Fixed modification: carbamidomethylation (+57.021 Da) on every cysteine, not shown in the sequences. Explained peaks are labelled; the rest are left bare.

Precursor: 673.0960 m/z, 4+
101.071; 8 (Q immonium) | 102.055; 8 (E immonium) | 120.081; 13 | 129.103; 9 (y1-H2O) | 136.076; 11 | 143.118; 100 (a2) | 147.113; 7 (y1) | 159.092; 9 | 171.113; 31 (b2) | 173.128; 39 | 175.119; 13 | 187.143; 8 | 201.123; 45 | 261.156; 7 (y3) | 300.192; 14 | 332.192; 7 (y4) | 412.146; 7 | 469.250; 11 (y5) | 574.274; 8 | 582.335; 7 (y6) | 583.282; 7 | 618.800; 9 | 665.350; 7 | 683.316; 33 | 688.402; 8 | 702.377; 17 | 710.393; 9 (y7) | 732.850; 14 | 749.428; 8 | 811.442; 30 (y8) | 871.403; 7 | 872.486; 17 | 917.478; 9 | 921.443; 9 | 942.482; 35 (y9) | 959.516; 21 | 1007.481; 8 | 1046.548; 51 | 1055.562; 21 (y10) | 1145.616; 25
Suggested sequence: GIPTDIHTGEGVSAAEVIMTQLHAGGK
Confidence in the match: 0.90
Modifications: none | Molecular formula: C115H189N33O39S | Monoisotopic mass: 2688.3541 Da | Explained intensity: 41% | Bonds covered: 10 of 26 | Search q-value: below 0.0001 | Stretches of unproven order: G1-I2, P3-V17

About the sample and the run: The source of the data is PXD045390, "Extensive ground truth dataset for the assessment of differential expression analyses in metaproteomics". Cleavage enzyme: trypsin. The instrument in this experiment was Orbitrap Exploris 480; ions were fragmented by HCD.